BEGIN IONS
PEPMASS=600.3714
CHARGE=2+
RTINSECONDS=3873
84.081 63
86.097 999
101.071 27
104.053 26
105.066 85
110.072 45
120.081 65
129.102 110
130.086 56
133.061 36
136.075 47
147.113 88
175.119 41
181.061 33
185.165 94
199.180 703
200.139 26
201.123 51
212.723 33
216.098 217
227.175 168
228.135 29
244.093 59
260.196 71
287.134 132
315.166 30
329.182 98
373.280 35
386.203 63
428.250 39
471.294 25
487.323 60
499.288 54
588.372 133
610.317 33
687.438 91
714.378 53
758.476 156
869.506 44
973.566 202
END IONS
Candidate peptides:
1. LISQAVTNLIK | 99%
Modifications: none; Chemical formula: C54H98N14O16; Precursor error: -0.2 ppm; Cleavages seen: 8 of 10; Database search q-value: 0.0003; Protein match: histidine kinase (SAMN04488557_4016, A0A1I7NWK1)
Explained peaks:
- 84.08: immonium K-NH3
- 86.10: immonium L/I
- 101.07: immonium Q
- 129.10: y1-H2O
- 130.09: y1-NH3
- 147.11: y1
- 199.18: a2
- 200.14: int. NL-CO
- 201.12: int. IS
- 216.10: int. SQ
- 227.18: b2
- 228.14: int. NL
- 260.20: y2
- 287.13: int. SQA
- 315.17: int. VTN
- 329.18: int. ISQ
- 373.28: y3
- 386.20: int. SQAV
- 428.25: int. VTNL
- 487.32: y4
- 588.37: y5
- 687.44: y6
- 758.48: y7
- 869.51: y8-NH3
- 973.57: y9

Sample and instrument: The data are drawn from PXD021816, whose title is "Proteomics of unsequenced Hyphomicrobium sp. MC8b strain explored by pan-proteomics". Organism of origin: Hyphomicrobium sp. MC8b. Conditions of this sample: strain: MC8b; material: cells; medium: mineral minimal medium; time: exponential phase; genome: PRJEB40967. Cleavage enzyme: trypsin. Run on Q Exactive HF.